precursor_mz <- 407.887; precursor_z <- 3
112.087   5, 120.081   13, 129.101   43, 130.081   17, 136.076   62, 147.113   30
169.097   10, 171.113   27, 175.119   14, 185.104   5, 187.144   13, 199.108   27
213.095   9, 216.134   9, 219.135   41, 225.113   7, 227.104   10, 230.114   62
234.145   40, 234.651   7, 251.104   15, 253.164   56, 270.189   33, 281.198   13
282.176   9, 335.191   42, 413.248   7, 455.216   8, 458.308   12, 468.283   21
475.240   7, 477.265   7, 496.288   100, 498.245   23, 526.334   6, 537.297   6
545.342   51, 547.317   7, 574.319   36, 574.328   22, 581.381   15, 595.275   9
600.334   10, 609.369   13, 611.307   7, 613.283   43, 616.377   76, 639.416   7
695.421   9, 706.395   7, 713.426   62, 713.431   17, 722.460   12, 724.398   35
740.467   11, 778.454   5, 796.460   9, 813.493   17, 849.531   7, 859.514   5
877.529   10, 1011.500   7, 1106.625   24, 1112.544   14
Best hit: IRPELDYTSK
Chance of being right: 99%
Formula: C54H88N14O18; Explained intensity: 40%; Cleavages seen: 7 of 9; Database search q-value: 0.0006; Peptide ends: one end was not made by the enzyme
Labelled peaks:
mz,ion
112.087,imm. R-17
129.101,y1-18
136.076,imm. Y
147.113,y1
175.119,b3-18^2
216.134,y2-18
234.145,y2
253.164,b2-17
270.189,b2
335.191,y3
455.216,internal PELD
496.288,b4
595.275,y5-18
609.369,b5
613.283,y5
706.395,b6-18
724.398,b6

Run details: The proteins underwent trypsin digestion.